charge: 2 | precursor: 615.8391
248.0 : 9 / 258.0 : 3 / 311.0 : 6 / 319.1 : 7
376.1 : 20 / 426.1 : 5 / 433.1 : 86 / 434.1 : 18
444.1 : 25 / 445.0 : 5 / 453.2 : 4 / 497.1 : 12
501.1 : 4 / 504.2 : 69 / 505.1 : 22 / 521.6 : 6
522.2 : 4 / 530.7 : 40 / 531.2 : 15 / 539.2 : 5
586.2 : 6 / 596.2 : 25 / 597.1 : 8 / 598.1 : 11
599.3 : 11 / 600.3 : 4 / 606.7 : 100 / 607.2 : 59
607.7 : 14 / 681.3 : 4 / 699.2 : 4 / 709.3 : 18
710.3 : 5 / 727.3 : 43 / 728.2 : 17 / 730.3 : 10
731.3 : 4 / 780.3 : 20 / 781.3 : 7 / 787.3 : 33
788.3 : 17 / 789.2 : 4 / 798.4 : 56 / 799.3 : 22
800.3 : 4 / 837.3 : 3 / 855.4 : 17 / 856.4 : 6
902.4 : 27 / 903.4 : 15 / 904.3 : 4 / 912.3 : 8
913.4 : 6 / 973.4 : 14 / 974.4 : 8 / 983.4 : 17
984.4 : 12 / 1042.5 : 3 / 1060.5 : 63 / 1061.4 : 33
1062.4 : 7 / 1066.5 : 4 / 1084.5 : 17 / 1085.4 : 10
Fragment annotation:
| m/z | ion |
|---|---|
| 248.0 | y2 |
| 258.0 | b3 |
| 311.0 | b4-H2O |
| 319.1 | y3 |
| 376.1 | y4 |
| 426.1 | b5-H2O |
| 433.1 | y5 |
| 434.1 | y5 13C |
| 444.1 | b5 |
| 445.0 | b5 13C |
| 501.1 | b6 |
| 504.2 | y6 |
| 505.1 | y6 13C |
| 530.7 | y12^2 |
| 586.2 | a7 |
| 596.2 | b7-H2O |
| 597.1 | b7-H2O 13C |
| 599.3 | y7-H2O |
| 606.7 | parent-H2O^2 |
| 709.3 | b8-H2O |
| 727.3 | b8 |
| 728.2 | b8 13C |
| 730.3 | y8 |
| 731.3 | y8 13C |
| 780.3 | b9-H2O |
| 781.3 | b9-H2O 13C |
| 787.3 | y9 |
| 788.3 | y9 13C |
| 798.4 | b9 |
| 799.3 | b9 13C |
| 837.3 | b10-H2O |
| 855.4 | b10 |
| 856.4 | b10 13C |
| 902.4 | y10 |
| 903.4 | y10 13C |
| 912.3 | b11 |
| 973.4 | y11 |
| 974.4 | y11 13C |
| 983.4 | b12 |
| 984.4 | b12 13C |
| 1042.5 | y12-H2O |
| 1060.5 | y12 |
| 1061.4 | y12 13C |
| 1066.5 | b13-H2O |
| 1084.5 | b13 |
| 1085.4 | b13 13C |
Ranked matches:
#1 AVSADGLLAGGATK: high, 99%
Modifications: none
Chemical formula: C52H91N15O19
Precursor error: +1.7 ppm
Share of listed intensity explained: 85%
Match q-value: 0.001
Precursor neutral mass: 1229.664 Da
Specificity: one end was not made by the enzyme

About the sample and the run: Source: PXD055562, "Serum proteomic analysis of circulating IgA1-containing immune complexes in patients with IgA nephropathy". Experimental condition: organism: Homo sapiens; material: blood serum; extract: polymeric IgA1 fraction. Digestion: trypsin. Note that the instrument was LTQ Orbitrap Velos. The fragment scans are low resolution (about ±0.5 m/z).